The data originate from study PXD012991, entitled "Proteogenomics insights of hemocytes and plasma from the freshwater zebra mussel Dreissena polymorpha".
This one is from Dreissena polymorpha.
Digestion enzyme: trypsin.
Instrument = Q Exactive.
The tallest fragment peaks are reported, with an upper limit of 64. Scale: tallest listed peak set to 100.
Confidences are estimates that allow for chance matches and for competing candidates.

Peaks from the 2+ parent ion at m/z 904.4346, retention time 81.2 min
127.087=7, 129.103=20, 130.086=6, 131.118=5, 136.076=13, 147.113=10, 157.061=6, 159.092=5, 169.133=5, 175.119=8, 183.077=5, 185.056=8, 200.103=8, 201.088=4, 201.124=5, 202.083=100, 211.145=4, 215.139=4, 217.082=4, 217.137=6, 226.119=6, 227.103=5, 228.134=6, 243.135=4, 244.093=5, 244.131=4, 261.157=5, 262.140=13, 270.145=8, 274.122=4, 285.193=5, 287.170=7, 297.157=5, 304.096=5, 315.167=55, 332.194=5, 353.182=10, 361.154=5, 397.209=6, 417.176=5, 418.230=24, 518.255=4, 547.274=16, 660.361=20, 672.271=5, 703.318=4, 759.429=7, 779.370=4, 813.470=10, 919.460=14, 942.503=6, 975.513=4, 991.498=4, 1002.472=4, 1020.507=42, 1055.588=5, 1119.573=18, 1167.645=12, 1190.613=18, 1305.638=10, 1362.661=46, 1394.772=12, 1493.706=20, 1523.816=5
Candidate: SNLMGDAVTC[Carbamidomethyl]VLEGVDK
Estimated confidence: very strong
Modified residues: carbamidomethylation on C10
Molecular formula: C74H126N20O28S2
Monoisotopic mass: 1806.8492 Da
Precursor mass error: +3.0 ppm
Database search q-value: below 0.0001
Measured neutral mass: 1806.855 Da
Residues the ladder does not order: S1-N2, G14-V15
Annotation: 129.10 y1-H2O | 130.09 y1-NH3 | 147.11 y1 | 185.06 b2-NH3 | 201.12 int VT | 202.08 b2 | 215.14 int LE-CO | 228.13 int NL | 243.14 int LE | 244.09 int GDA | 244.13 y2-H2O | 262.14 y2 | 287.17 a3 | 297.16 b3-H2O | 304.10 int MGD | 315.17 b3 | 361.15 int VTC[Carbamidomethyl] | 418.23 y4 | 547.27 y5 | 660.36 y6 | 672.27 b7-NH3 | 759.43 y7 | 919.46 y8 | 1020.51 y9 | 1119.57 y10 | 1190.61 y11 | 1305.64 y12 | 1362.66 y13 | 1493.71 y14